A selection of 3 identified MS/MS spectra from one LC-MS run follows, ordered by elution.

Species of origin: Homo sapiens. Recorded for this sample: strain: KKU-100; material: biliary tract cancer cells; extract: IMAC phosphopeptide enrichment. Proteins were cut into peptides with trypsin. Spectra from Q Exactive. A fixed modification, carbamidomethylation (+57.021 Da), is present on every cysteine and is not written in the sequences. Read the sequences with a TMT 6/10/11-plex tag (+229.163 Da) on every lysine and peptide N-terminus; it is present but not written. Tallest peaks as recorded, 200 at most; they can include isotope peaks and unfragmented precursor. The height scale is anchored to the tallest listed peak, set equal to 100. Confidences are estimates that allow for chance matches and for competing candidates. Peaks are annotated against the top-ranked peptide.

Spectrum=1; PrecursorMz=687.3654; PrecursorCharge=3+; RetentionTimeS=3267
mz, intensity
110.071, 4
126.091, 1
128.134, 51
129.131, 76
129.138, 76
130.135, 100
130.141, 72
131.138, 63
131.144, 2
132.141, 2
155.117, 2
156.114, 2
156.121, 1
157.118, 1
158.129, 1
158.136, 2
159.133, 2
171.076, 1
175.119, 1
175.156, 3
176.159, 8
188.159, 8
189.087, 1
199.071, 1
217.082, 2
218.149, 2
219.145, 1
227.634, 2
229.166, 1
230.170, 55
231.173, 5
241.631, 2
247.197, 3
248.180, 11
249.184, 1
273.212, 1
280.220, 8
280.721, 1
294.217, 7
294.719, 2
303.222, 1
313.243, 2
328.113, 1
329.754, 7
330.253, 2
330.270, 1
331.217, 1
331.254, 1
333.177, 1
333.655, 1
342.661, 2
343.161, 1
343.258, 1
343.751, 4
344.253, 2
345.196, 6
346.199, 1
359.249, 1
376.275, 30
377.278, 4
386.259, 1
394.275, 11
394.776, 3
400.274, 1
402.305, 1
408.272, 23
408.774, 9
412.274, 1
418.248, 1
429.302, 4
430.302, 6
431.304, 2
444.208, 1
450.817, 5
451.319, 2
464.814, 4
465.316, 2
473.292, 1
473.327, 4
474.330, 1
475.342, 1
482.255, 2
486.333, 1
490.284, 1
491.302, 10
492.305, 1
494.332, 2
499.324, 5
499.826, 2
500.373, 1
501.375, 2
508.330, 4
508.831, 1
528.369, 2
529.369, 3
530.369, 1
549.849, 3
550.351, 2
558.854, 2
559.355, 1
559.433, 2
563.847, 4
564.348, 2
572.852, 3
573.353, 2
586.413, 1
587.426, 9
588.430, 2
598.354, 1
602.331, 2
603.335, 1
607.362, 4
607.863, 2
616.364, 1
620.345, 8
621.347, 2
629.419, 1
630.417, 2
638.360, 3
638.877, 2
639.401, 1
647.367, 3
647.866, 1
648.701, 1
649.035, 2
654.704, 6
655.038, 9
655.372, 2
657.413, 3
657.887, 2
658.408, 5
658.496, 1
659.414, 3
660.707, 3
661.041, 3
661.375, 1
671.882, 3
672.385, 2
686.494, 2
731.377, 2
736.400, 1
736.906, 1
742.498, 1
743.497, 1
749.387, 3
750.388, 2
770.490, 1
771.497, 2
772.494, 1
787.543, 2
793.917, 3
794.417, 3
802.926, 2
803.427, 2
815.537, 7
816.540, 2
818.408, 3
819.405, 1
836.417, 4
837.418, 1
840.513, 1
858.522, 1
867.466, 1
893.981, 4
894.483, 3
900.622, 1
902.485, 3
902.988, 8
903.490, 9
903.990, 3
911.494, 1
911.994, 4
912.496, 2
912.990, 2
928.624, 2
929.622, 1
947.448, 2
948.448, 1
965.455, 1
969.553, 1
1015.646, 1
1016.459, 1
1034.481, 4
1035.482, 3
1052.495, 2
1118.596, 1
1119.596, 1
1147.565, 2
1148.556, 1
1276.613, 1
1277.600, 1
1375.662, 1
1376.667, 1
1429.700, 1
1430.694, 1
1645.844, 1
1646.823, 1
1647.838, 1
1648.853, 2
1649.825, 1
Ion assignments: 376.275 [y1 +K], 491.302 [y2 +D], 620.345 [y3 +E], 749.387 [y4 +E], 836.417 [y5 +S], 965.455 [y6 +E], 587.426 [b1 +K], 294.217 [b1²⁺], 343.751 [b2²⁺ +V], 815.537 [b3 +E], 408.272 [b3²⁺], 928.624 [b4 +L], 464.814 [b4²⁺], 359.249 [y1-NH3], 473.292 [y2-H2O], 602.331 [y3-H2O], 731.377 [y4-H2O], 818.408 [y5-H2O], 947.448 [y6-H2O], 1034.481 [y7-H3PO4], 1147.565 [y8-H3PO4], 1276.613 [y9-H3PO4], 499.324 [b5-H3PO4²⁺], 563.847 [b6-H3PO4²⁺], 607.362 [b7-H3PO4²⁺], 671.882 [b8-H3PO4²⁺], 736.400 [b9-H3PO4²⁺], 793.917 [b10-H3PO4²⁺], 559.433 [a1], 658.496 [a2], 787.543 [a3], 900.622 [a4], 654.704 [precursor-H3PO4³⁺], 230.170 [tag ion], 128.134 [reporter ion], 129.131 [reporter ion], 129.138 [reporter ion], 130.135 [reporter ion], 130.141 [reporter ion], 131.138 [reporter ion], 131.144 [reporter ion], 132.141 [reporter ion M+1], 231.173 [tag ion M+1], 294.719 [b1²⁺ M+1], 344.253 [b2²⁺ M+1], 377.278 [y1 M+1], 408.774 [b3²⁺ M+1], 465.316 [b4²⁺ M+1], 492.305 [y2 M+1], 499.826 [b5-H3PO4²⁺ M+1], 564.348 [b6-H3PO4²⁺ M+1], 588.430 [b1 M+1], 603.335 [y3-H2O M+1], 607.863 [b7-H3PO4²⁺ M+1], 621.347 [y3 M+1], 655.038 [precursor-H3PO4³⁺ M+1], 655.372 [precursor-H3PO4³⁺ M+2], 672.385 [b8-H3PO4²⁺ M+1], 736.906 [b9-H3PO4²⁺ M+1], 750.388 [y4 M+1], 794.417 [b10-H3PO4²⁺ M+1], 816.540 [b3 M+1], 819.405 [y5-H2O M+1], 837.418 [y5 M+1], 929.622 [b4 M+1], 948.448 [y6-H2O M+1], 1035.482 [y7-H3PO4 M+1]
Best match: KVELS(ph)ESEEDK
Est. probability: 98%

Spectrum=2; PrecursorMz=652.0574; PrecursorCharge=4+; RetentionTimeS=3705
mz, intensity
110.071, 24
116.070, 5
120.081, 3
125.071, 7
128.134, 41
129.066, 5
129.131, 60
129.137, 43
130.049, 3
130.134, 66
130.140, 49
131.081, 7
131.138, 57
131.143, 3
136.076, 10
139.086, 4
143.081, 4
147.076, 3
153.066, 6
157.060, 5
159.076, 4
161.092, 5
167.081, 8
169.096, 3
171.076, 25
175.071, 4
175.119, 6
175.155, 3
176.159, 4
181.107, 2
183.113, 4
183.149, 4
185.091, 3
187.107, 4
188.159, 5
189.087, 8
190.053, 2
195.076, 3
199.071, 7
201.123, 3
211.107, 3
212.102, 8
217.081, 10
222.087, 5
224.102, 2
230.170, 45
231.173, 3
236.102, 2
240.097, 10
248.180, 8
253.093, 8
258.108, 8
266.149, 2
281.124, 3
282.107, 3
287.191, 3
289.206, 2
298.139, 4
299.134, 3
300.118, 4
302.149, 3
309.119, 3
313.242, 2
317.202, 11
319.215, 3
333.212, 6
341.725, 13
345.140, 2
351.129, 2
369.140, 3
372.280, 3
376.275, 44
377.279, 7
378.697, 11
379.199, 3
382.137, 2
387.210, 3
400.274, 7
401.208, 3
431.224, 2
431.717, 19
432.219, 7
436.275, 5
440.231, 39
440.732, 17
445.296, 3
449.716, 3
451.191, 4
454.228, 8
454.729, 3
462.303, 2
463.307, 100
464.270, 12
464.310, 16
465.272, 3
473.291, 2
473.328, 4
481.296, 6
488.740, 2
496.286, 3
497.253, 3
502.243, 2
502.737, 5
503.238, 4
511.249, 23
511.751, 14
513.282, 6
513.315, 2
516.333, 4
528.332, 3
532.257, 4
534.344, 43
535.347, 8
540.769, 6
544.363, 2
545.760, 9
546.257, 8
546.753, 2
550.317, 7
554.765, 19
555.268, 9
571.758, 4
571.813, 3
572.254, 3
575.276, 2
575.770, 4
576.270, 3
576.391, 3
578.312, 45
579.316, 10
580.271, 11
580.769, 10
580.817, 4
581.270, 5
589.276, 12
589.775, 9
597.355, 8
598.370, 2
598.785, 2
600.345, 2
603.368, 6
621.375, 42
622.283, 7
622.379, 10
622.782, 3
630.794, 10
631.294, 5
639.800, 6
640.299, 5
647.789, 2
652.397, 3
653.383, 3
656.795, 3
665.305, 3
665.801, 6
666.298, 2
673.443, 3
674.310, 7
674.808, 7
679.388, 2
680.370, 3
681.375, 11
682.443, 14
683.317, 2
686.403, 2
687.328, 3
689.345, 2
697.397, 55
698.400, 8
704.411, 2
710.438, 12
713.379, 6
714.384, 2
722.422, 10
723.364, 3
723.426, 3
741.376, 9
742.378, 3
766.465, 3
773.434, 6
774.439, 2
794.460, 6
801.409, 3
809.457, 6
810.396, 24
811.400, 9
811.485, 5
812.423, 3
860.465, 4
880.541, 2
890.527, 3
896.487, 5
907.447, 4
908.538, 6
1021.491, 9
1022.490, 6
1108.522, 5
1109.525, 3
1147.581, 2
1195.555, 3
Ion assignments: 376.275 [y1 +K], 463.307 [y2 +S], 534.344 [y3 +A], 621.375 [y4 +S], 722.422 [y5 +T], 809.457 [y6 +S], 896.487 [y7 +S], 317.202 [b1 +S], 464.270 [b2 +F], 578.312 [b3 +N], 741.376 [b4 +Y], 445.296 [y2-H2O], 516.333 [y3-H2O], 603.368 [y4-H2O], 704.411 [y5-H2O], 440.231 [y7-NH3²⁺], 723.364 [b4-H2O], 810.396 [b5-H3PO4], 907.447 [b6-H3PO4], 1021.491 [b7-H3PO4], 1108.522 [b8-H3PO4], 1195.555 [b9-H3PO4], 289.206 [a1], 436.275 [a2], 550.317 [a3], 713.379 [a4], 131.081 [internal SA-CO], 147.076 [internal SS-CO], 157.060 [internal SS-H2O], 159.076 [internal SA], 161.092 [internal ST-CO], 169.096 [internal VS-H2O], 171.076 [internal ST-H2O], 175.071 [internal SS], 187.107 [internal VS], 189.087 [internal ST], 199.071 [internal SE-H2O], 212.102 [internal PN], 217.081 [internal SE], 281.124 [internal PNS-H2O], 299.134 [internal PNS], 120.081 [imm F], 136.076 [imm Y], 230.170 [tag ion], 128.134 [reporter ion], 129.131 [reporter ion], 129.137 [reporter ion], 130.134 [reporter ion], 130.140 [reporter ion], 131.138 [reporter ion], 131.143 [reporter ion], 231.173 [tag ion M+1], 377.279 [y1 M+1], 440.732 [y7-NH3²⁺ M+1], 464.310 [y2 M+1], 465.272 [b2 M+1], 535.347 [y3 M+1], 579.316 [b3 M+1], 622.379 [y4 M+1], 714.384 [a4 M+1], 723.426 [y5 M+1], 742.378 [b4 M+1], 811.400 [b5-H3PO4 M+1], 1022.490 [b7-H3PO4 M+1], 1109.525 [b8-H3PO4 M+1]
Best match: SFNYS(ph)PNSSTSEVSSTSASK
Est. probability: 99%

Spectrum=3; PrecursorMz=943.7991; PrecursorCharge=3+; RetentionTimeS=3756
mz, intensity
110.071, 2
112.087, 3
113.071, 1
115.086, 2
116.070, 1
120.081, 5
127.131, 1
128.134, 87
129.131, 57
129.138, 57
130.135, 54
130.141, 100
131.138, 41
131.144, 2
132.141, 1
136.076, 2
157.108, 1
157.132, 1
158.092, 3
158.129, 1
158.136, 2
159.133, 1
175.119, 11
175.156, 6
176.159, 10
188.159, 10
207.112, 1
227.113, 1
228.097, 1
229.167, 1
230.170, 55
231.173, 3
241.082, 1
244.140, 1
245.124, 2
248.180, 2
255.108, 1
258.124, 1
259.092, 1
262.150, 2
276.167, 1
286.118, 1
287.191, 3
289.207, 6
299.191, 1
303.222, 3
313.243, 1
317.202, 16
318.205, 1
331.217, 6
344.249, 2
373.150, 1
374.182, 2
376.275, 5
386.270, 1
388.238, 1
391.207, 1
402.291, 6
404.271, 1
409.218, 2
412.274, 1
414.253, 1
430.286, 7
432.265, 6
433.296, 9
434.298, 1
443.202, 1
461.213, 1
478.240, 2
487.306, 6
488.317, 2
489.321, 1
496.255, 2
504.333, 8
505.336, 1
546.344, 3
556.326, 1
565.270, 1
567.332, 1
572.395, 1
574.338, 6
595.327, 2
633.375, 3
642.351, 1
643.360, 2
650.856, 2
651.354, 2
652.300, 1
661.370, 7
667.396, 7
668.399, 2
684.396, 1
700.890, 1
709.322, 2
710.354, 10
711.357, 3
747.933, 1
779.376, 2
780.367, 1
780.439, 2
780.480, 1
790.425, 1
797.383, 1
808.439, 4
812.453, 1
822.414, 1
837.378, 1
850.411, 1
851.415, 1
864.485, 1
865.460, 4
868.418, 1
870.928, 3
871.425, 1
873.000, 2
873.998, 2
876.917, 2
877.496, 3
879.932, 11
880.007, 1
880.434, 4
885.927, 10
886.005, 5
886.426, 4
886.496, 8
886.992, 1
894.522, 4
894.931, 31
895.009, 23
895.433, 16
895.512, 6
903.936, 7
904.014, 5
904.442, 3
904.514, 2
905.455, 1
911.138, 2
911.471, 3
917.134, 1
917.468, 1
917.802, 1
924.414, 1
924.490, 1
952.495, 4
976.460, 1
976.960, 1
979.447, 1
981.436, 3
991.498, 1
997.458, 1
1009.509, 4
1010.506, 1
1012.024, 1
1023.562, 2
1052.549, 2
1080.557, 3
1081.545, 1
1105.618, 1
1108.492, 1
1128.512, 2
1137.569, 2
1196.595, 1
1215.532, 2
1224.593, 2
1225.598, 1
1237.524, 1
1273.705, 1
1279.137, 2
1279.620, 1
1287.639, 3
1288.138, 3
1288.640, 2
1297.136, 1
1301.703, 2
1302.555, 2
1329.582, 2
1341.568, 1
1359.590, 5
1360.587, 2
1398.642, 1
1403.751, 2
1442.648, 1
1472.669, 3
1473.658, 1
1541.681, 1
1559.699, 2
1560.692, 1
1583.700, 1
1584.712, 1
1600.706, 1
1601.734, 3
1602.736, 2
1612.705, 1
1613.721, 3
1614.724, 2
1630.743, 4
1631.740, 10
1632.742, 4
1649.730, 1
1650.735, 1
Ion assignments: 376.275 [y1 +K], 433.296 [y2 +G], 504.333 [y3 +A], 667.396 [y4 +Y], 780.480 [y5 +L], 894.522 [y6 +N], 1023.562 [y7 +E], 747.933 [y9²⁺ +NK], 812.453 [y10²⁺ +E], 331.217 [b1 +T], 432.265 [b2 +T], 595.327 [b3 +Y], 710.354 [b4 +D], 487.306 [y3-NH3], 877.496 [y6-NH3], 414.253 [b2-H2O], 779.376 [b5-H3PO4], 850.411 [b6-H3PO4], 979.447 [b7-H3PO4], 1108.492 [b8-H3PO4], 976.460 [b13-H3PO4²⁺], 303.222 [a1], 404.271 [a2], 567.332 [a3], 911.138 [precursor-H3PO4³⁺], 136.076 [imm Y], 230.170 [tag ion], 127.131 [reporter ion], 128.134 [reporter ion], 129.131 [reporter ion], 129.138 [reporter ion], 130.135 [reporter ion], 130.141 [reporter ion], 131.138 [reporter ion], 131.144 [reporter ion], 132.141 [reporter ion M+1], 231.173 [tag ion M+1], 434.298 [y2 M+1], 505.336 [y3 M+1], 668.399 [y4 M+1], 711.357 [b4 M+1], 851.415 [b6-H3PO4 M+1], 911.471 [precursor-H3PO4³⁺ M+1], 976.960 [b13-H3PO4²⁺ M+1]
Best match: TTYDS(ph)AEEENKENLYAGK
Est. probability: 99%